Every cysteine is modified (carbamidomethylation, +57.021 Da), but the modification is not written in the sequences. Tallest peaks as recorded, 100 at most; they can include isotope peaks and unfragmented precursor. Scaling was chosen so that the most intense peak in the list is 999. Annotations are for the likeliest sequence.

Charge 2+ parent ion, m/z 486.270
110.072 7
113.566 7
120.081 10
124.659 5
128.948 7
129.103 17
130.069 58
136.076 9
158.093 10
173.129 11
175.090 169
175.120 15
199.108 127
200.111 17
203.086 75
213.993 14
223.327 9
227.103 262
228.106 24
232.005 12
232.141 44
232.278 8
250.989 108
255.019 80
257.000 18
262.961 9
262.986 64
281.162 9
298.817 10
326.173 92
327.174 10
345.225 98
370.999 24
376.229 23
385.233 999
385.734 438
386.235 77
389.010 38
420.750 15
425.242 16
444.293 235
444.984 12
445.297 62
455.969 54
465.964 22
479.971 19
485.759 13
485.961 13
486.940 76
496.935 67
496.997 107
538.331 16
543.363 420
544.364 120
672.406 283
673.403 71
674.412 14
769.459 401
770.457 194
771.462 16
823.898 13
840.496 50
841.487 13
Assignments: y(1) (175.120) | y(2) (232.141) | y(3) (345.225) | y(4) (444.293) | y(5) (543.363) | y(6) (672.406) | y(7) (769.459) | y(7)^2+ (385.233) | y(8) (840.496) | y(8)^2+ (420.750) | b(2) (203.086) | y(1)-17 (158.093) | y(7)-18^2+ (376.229) | a(2) (175.090) | internal-PE-28 (199.108) | internal-PE (227.103) | internal-PEV (326.173) | internal-PEVV (425.242) | internal-PE-28 isotope (200.111) | internal-PE isotope (228.106) | internal-PEV isotope (327.174) | y(7)^2+ isotope (385.734) | y(7)^2+ 2nd isotope (386.235) | y(4) isotope (445.297) | y(5) isotope (544.364) | y(6) isotope (673.403) | y(6) 2nd isotope (674.412) | y(7) isotope (770.457) | y(7) 2nd isotope (771.462)
Peptide matches:
1. MAPEVVLGR	0.99
Modified residues: none; Backbone bonds with an ion: 8 of 8; Protein: Mitogen-activated protein kinase kinase kinase 14 (MAP3K14, Q99558); Neutral mass: 970.525 Da; Order not fixed by the main ion series: none

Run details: Sample species: Homo sapiens. Fragmentation = HCD.